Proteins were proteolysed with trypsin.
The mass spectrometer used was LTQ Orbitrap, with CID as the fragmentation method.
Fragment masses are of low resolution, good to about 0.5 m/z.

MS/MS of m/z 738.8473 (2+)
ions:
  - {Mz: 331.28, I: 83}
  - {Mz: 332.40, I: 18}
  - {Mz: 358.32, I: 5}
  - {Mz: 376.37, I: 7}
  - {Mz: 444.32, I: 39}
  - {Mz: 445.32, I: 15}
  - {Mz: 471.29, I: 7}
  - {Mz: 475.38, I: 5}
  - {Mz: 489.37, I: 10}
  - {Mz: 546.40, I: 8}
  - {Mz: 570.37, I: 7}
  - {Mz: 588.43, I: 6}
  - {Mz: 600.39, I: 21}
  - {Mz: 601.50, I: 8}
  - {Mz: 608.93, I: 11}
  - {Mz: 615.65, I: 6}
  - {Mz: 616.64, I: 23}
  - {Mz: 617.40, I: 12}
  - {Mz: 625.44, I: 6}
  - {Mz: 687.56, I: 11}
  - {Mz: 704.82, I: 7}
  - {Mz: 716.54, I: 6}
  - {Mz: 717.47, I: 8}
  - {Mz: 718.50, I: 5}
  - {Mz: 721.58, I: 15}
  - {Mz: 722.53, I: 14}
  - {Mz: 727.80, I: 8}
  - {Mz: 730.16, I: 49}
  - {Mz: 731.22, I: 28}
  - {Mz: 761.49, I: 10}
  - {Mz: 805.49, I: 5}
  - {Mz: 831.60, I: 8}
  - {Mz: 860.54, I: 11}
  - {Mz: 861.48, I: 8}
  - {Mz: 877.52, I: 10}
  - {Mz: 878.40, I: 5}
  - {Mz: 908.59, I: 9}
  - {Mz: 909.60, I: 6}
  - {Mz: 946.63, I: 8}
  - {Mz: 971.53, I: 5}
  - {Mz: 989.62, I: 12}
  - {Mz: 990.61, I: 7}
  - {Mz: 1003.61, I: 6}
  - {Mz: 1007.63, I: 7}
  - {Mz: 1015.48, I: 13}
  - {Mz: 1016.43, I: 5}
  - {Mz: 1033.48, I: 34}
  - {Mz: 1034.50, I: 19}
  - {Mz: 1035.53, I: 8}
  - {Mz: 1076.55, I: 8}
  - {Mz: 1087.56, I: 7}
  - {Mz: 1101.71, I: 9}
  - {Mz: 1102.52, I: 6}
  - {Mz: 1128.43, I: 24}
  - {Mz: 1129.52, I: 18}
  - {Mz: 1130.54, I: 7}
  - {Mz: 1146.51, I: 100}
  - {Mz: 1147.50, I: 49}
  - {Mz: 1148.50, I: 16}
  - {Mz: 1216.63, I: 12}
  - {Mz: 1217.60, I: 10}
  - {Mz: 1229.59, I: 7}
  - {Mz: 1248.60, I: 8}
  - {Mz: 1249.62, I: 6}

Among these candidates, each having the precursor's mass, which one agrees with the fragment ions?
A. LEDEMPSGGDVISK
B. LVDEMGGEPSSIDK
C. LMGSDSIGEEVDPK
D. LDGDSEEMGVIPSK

Result: D, LDGDSEEMGVIPSK. How many b and y ions match? 4 for A, 5 for B, 5 for C and 12 for D.

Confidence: confident, 99%
Fragment ions: y(3) (331.28), y(4) (444.32), y(4) M+1 (445.32), y(6) (600.39), y(6) M+1 (601.50), precursor-H2O 2+ (730.16), y(8) (860.54), b(8) (877.52), b(8) M+1 (878.40), y(9)-H2O (971.53), y(9) (989.62), y(9) M+1 (990.61), b(10)-H2O (1015.48), b(10)-H2O M+1 (1016.43), b(10) (1033.48), b(10) M+1 (1034.50), y(10) (1076.55), b(11) (1146.51), b(11) M+1 (1147.50), y(12) (1248.60), y(12) M+1 (1249.62)